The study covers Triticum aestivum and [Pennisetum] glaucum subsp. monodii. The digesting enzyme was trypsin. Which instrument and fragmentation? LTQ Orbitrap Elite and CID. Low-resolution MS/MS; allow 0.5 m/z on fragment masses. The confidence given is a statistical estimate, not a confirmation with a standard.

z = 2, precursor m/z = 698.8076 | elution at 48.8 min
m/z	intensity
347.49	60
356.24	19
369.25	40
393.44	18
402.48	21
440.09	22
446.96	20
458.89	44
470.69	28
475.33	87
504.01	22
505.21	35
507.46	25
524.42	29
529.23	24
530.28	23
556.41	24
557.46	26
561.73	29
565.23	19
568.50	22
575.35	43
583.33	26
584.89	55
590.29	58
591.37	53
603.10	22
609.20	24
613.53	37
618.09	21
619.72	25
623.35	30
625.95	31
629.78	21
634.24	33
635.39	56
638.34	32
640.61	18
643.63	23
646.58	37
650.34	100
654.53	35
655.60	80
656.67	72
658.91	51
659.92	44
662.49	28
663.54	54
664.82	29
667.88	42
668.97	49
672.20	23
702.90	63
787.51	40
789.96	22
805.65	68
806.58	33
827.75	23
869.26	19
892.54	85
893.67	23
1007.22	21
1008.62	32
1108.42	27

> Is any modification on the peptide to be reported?
No, there is none to report.

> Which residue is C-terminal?
Arginine (R).

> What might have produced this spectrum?
- AGFNDSQSDQATR (high)

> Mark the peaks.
[(347.49, "y3"), (475.33, "y4"), (590.29, "y5"), (805.65, "y7"), (892.54, "y8"), (446.96, "y8²⁺"), (663.54, "y12²⁺"), (505.21, "b5"), (806.58, "y7 13C"), (893.67, "y8 13C")]